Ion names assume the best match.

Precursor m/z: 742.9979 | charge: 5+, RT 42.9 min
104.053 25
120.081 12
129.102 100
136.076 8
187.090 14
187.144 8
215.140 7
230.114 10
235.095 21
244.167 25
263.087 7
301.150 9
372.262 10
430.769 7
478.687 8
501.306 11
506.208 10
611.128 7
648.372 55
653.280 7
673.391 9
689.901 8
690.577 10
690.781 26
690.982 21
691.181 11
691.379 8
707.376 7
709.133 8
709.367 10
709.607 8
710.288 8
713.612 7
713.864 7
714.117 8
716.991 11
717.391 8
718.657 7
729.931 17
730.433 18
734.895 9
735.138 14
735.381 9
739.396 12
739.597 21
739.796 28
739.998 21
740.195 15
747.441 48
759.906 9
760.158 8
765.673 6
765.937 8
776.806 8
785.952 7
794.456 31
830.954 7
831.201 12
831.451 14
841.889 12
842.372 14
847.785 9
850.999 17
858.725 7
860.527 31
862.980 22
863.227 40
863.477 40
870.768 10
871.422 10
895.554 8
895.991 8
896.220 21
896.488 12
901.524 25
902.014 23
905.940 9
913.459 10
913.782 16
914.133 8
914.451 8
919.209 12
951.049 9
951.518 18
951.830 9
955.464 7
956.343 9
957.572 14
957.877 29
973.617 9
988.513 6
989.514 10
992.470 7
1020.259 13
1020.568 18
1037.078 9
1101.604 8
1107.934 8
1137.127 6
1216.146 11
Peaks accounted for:
* 104.053 = immonium M
* 120.081 = immonium F
* 129.102 = y1-H2O
* 187.090 = b3-H2O^2+
* 235.095 = a2
* 244.167 = y2
* 263.087 = b2
* 372.262 = y3
* 430.769 = y7^2+
* 478.687 = b8^2+
* 501.306 = y4
* 506.208 = b4
* 648.372 = y5
* 653.280 = b5
* 690.577 = y30^5+
* 690.781 = y30^5+ isotope
* 690.982 = y30^5+ 2nd isotope
* 691.181 = y30^5+ 3rd isotope
* 710.288 = b6
* 739.396 = p-H2O^5+
* 739.597 = p-NH3^5+
* 739.796 = p-NH3^5+ isotope
* 739.998 = p-NH3^5+ 2nd isotope
* 740.195 = p-NH3^5+ 3rd isotope
* 747.441 = y6
* 841.889 = b15^2+
* 860.527 = y7
* 870.768 = b23^3+
* 905.940 = b16^2+
* 951.049 = y16^2+
* 955.464 = b17^2+
* 973.617 = y8
Candidates, best first:
#1 MMKDFGMDAEDLKAVKVTIELEDQLLVFEKPK (prob. 90%)
Share of listed intensity explained: 43%
Bonds covered: 16 of 31
Order not shown by the fragments: K3-D4, M7-D8, A9-V15, T18-D23, P31-K32

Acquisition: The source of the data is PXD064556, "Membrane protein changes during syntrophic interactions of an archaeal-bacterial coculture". The study's record names Nitratidesulfovibrio vulgaris str. Hildenborough and Methanococcus maripaludis S2. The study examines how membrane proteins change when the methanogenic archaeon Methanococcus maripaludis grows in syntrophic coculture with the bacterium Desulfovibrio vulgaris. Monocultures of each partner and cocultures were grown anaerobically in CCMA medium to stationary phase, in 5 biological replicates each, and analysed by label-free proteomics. Sample details: treatment: monoculture; material: whole cells; medium: CCMA medium, anaerobic, 37 °C; time: stationary phase. Proteins were subjected to digestion with trypsin. Instrument and fragmentation method: Orbitrap Exploris 480, HCD.